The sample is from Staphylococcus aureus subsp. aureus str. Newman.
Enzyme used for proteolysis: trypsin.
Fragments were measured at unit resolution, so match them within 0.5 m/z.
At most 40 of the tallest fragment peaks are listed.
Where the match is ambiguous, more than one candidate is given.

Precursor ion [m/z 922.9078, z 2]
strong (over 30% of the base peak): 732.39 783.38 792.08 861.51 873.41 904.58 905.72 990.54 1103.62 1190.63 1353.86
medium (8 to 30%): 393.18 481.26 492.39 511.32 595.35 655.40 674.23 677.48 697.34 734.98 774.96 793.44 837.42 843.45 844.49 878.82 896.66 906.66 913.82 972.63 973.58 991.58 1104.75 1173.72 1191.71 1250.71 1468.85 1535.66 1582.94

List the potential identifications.
VYNDYSIEEHNGNYK, very high

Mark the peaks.
481.26: y4
492.39: b4
595.35: y5
655.40: b5
677.48: y11(2+)
732.39: y6
734.98: y12(2+)
792.08: y13(2+)
837.42: b7-H2O
843.45: y7-H2O
861.51: y7
873.41: y14(2+)
913.82: p-H2O(2+)
990.54: y8
991.58: y8 iso1
1103.62: y9
1104.75: y9 iso1
1173.72: y10-NH3
1190.63: y10
1191.71: y10 iso1
1250.71: b10
1353.86: y11
1468.85: y12
1535.66: b13
1582.94: y13

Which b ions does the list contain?
b4, b5, b10 and b13.

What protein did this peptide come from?
Uncharacterized lipoprotein SAV2368 (SAV2368, Q99RQ9), residues 156 to 170.

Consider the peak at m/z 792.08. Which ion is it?
Peak at m/z 792.08, assigned y13(2+): the last 13 residues (NDYSIEEHNGNYK), charge 2+.